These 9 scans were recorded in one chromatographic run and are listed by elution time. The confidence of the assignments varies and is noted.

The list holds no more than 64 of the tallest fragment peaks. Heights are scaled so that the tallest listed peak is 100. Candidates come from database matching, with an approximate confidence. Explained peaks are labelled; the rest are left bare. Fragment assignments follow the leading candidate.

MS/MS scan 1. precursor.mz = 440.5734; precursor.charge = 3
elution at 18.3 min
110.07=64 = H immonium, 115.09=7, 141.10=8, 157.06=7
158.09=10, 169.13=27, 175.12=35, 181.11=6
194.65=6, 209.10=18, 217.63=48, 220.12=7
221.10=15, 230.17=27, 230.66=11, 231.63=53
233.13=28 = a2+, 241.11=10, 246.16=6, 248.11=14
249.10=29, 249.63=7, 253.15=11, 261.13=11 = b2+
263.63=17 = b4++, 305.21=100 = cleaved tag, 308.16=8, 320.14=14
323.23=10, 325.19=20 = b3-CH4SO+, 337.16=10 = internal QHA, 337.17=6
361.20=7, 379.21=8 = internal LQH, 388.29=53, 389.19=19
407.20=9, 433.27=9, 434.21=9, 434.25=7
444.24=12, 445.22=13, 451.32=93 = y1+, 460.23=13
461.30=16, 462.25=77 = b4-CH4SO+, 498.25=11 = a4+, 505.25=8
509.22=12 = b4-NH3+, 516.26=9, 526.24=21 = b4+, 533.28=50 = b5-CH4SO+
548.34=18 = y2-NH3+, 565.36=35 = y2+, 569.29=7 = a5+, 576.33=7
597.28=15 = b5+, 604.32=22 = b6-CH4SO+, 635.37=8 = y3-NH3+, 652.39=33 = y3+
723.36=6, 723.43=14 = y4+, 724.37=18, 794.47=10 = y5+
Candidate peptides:
* M[Oxidation]LQHAASNK[TMTpro] | confident

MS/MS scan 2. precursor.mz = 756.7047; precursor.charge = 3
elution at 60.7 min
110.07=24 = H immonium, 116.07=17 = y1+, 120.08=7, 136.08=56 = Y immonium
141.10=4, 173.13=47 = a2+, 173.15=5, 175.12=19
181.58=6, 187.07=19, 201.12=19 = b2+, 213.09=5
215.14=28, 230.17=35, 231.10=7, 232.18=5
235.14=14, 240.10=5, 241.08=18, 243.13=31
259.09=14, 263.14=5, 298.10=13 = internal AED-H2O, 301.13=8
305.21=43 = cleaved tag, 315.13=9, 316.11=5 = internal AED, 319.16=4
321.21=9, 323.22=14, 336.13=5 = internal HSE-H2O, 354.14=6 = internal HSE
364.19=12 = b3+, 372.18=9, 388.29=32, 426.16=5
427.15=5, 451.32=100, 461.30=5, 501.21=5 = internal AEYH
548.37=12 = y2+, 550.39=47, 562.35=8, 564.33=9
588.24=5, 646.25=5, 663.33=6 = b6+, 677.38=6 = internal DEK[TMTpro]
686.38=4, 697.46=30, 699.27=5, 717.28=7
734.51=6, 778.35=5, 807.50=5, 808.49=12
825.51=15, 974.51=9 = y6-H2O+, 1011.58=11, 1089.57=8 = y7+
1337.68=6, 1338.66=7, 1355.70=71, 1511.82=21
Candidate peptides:
* SLYVAEYHSEPAEDEK[TMTpro]P | leaning

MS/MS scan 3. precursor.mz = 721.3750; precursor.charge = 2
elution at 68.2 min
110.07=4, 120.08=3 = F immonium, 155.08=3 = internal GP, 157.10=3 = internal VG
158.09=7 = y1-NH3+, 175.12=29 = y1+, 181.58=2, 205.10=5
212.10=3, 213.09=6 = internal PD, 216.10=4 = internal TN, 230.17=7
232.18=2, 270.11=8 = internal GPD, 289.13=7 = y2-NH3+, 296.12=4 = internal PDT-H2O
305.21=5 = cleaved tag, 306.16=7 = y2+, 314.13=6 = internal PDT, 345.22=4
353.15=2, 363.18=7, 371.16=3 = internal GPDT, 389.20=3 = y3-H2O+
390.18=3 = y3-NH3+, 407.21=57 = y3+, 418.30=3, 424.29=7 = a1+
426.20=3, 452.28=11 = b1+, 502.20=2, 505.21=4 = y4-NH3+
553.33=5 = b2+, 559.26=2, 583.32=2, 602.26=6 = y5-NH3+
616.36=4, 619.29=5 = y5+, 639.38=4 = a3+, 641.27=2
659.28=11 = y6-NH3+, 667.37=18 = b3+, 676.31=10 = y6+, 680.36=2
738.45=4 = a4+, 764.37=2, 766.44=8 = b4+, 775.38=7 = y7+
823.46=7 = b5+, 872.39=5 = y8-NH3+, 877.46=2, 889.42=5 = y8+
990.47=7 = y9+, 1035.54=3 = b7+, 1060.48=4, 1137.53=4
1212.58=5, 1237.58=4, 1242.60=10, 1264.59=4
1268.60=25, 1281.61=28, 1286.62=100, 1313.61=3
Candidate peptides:
* [TMTpro]-FTNVGPDTMR | leaning

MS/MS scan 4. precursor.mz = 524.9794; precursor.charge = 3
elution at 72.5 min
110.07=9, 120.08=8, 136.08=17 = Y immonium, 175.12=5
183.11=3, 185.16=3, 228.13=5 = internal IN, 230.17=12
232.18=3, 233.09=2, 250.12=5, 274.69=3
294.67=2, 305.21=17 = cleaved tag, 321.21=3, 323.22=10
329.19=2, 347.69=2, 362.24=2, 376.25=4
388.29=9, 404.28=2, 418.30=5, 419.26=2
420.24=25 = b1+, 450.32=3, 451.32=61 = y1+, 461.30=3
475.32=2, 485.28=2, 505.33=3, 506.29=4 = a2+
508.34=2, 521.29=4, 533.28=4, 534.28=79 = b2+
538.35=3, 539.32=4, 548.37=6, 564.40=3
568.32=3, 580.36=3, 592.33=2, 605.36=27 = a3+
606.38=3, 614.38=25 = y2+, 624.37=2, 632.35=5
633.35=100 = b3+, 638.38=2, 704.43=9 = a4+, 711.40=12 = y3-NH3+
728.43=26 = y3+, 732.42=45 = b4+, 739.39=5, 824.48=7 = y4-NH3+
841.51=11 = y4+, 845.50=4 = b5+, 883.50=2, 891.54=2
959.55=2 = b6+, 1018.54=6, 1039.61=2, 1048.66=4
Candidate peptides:
* [TMTpro]-N[Deamidated]NVVINYK[TMTpro] | leaning
* [TMTpro]-NN[Deamidated]VVINYK[TMTpro] | doubtful
The doubt is over which residue is modified.

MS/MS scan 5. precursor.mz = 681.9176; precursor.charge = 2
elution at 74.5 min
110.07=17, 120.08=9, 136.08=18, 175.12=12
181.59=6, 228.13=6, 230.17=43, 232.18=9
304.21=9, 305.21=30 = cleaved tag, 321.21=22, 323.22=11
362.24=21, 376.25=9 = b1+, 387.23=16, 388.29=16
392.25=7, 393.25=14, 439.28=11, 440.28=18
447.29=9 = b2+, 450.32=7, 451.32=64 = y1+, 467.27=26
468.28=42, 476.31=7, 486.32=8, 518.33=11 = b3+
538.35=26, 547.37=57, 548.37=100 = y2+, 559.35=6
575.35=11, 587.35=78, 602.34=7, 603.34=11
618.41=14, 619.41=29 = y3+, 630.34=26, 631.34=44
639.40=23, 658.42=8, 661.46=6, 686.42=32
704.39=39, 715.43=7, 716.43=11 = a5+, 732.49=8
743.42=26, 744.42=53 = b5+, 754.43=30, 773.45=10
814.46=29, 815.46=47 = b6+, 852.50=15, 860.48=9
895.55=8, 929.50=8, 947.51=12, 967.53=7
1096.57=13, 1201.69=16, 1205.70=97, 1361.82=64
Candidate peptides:
* [TMTpro]-AAAPQ[Deamidated]APK[TMTpro] | fairly confident

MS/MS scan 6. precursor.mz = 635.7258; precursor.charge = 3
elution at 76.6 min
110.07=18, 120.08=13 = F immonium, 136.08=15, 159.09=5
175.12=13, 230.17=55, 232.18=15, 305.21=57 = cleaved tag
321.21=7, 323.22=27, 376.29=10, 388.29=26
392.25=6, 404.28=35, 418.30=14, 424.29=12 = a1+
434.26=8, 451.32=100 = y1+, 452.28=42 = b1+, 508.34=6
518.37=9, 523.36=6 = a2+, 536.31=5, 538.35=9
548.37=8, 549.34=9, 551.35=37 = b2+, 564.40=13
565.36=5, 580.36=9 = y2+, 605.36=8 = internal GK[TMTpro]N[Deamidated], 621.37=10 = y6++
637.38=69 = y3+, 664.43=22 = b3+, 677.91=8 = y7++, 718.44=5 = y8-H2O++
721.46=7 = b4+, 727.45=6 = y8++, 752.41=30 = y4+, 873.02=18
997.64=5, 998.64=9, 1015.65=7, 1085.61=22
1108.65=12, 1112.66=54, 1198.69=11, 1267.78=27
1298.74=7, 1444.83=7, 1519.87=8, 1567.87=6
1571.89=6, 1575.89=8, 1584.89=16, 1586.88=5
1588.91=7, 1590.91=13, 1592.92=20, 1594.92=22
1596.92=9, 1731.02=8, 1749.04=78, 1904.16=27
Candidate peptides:
* [TMTpro]-FVIGK[TMTpro]N[Deamidated]GEK[TMTpro] | confident

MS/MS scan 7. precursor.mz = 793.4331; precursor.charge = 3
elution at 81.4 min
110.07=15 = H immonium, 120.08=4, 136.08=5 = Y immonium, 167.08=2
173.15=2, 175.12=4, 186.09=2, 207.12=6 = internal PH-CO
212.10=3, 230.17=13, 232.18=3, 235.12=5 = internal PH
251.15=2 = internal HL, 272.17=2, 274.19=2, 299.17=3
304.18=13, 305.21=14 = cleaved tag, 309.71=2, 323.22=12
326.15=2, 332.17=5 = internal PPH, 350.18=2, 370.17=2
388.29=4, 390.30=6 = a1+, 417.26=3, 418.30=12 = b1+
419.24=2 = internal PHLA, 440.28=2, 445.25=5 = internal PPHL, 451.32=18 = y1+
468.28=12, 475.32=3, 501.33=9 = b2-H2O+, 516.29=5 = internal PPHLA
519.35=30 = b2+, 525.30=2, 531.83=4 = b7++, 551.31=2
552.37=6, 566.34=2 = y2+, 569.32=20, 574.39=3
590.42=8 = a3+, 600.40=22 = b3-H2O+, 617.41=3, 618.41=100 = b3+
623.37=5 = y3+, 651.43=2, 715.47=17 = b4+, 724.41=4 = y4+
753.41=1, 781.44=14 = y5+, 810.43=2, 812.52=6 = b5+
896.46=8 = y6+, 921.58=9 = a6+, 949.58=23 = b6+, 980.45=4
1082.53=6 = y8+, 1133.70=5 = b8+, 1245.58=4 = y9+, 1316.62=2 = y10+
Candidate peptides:
* [TMTpro]-ITVPPHLAYGEN[Deamidated]GTGDK[TMTpro] | confident

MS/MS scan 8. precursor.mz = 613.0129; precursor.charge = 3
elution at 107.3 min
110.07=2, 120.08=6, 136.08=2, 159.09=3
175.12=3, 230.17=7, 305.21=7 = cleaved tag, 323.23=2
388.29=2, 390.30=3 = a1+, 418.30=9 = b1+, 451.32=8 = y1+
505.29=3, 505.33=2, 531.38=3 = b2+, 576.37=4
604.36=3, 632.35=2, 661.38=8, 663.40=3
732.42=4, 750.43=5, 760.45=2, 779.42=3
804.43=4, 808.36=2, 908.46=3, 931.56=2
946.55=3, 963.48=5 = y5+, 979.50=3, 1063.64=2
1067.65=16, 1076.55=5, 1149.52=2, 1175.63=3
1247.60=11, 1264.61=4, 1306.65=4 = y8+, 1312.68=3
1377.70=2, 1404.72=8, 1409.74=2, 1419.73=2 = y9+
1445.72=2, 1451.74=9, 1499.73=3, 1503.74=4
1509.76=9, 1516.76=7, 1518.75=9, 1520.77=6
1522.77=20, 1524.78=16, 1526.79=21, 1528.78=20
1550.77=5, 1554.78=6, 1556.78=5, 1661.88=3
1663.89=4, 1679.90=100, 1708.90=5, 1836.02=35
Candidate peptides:
* [TMTpro]-LITLEEEMTK[TMTpro], carrying a sodium ion in place of a proton (+21.982 Da) at an undetermined site | doubtful

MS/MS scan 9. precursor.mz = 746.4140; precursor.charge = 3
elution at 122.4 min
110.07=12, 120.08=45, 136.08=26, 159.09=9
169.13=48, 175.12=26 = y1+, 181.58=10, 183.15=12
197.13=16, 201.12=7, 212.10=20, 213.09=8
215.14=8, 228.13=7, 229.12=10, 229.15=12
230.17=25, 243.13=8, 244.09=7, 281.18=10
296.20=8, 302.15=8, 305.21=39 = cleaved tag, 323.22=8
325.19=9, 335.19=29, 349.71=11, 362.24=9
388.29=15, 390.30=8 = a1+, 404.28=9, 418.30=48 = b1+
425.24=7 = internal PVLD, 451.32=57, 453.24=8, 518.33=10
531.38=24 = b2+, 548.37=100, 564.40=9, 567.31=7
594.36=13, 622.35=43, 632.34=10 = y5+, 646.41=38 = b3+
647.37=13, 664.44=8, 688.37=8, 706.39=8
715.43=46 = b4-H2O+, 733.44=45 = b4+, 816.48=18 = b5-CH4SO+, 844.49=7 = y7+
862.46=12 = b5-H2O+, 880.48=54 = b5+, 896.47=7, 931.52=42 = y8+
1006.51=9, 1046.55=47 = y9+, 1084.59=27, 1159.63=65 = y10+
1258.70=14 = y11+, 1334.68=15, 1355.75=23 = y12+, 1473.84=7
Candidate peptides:
* [TMTpro]-ILDSM[Oxidation]PVLDSVLNETLR picked at isotope +2 | confident

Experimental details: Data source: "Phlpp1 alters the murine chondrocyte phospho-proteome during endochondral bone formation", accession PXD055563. organism=Mus musculus. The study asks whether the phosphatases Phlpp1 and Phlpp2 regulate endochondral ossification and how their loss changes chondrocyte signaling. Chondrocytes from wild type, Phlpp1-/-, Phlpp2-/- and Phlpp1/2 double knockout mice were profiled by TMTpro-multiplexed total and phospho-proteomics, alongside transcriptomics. The sample: material: chondrocytes; extract: total protein (unenriched); fraction: 06. Cleavage enzyme: trypsin. The data come from Orbitrap Fusion Lumos.